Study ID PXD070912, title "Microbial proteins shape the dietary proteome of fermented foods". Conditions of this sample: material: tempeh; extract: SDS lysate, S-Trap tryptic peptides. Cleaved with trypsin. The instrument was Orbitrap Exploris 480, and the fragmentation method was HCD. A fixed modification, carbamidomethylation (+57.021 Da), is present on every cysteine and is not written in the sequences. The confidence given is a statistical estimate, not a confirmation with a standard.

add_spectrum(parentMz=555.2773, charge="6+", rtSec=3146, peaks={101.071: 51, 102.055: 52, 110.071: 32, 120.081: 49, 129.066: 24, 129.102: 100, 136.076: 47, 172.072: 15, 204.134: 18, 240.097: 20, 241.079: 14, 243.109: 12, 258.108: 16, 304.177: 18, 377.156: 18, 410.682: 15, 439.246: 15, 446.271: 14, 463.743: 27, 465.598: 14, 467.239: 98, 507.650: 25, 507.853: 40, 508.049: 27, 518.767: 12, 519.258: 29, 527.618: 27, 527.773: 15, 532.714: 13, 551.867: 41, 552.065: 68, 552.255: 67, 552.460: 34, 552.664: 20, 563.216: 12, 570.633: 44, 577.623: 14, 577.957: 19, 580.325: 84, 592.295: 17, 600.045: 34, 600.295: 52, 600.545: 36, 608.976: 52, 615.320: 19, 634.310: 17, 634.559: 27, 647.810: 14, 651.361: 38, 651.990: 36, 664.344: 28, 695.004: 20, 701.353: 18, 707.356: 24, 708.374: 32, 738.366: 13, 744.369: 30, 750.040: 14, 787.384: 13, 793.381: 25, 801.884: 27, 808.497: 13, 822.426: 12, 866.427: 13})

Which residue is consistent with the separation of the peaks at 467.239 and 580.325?
The peaks are 113.086 apart, matching leucine or isoleucine (L/I) with residue mass 113.084.

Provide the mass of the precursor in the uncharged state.
3325.620 Da, calculated as (m/z − 1.00728) × 6.

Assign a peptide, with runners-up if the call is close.
RFYLAGNQEQEFLKYQQEQGGHQSQKGK
Assignment confidence: very high

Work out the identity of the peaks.
Imm-Q at 101.071, Imm-E at 102.055, Imm-H at 110.071, Imm-F at 120.081, y(1)-H2O at 129.102, Imm-Y at 136.076, y(2) at 204.134, int. AGN at 243.109, b(2) at 304.177, a(3) at 439.246, y(9) 2+ at 463.743, b(3) at 467.239, y(10)-H2O 2+ at 518.767, y(10)-NH3 2+ at 519.258, y(10) 2+ at 527.773, y(15) 3+ at 577.623, y(15) 3+ iso1 at 577.957, b(4) at 580.325, y(11) 2+ at 592.295, y(16) 3+ at 615.320, y(12)-NH3 2+ at 647.810, b(5) at 651.361, y(17) 3+ at 664.344, y(18) 3+ at 707.356, y(19) 3+ at 750.040, y(14) 2+ at 801.884, b(7) at 822.426

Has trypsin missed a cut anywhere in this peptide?
Yes, 3; the enzyme did not cut after R1, K14 and K26.